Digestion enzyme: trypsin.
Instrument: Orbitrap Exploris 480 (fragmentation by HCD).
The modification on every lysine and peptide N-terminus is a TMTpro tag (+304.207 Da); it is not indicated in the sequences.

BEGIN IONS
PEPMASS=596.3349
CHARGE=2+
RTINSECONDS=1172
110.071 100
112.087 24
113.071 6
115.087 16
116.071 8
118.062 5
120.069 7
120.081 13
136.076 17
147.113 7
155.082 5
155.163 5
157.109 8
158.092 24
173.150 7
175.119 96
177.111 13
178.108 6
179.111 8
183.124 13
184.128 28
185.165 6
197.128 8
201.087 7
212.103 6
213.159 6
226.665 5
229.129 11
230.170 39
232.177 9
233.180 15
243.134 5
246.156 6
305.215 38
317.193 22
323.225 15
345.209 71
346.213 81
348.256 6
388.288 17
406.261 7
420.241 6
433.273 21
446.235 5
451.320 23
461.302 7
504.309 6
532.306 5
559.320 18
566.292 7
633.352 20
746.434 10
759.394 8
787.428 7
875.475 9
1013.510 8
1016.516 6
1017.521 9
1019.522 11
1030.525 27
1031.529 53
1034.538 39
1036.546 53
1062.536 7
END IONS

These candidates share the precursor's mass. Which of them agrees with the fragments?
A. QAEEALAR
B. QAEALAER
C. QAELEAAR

It's C: QAELEAAR. Looking at matched b and y ions, we get 7 for A, 6 for B and 11 for C.

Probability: 0.99
Identified fragments:
ion	m/z
y1	175.119
y2	246.156
y3	317.193
y4	446.235
y5	559.320
y7	759.394
b1	433.273
b2	504.309
b3	633.352
b4	746.434
b5	875.475
y1-H2O	157.109
y1-NH3	158.092
y2-NH3	229.129
imm R-NH3	112.087
whole tag	305.215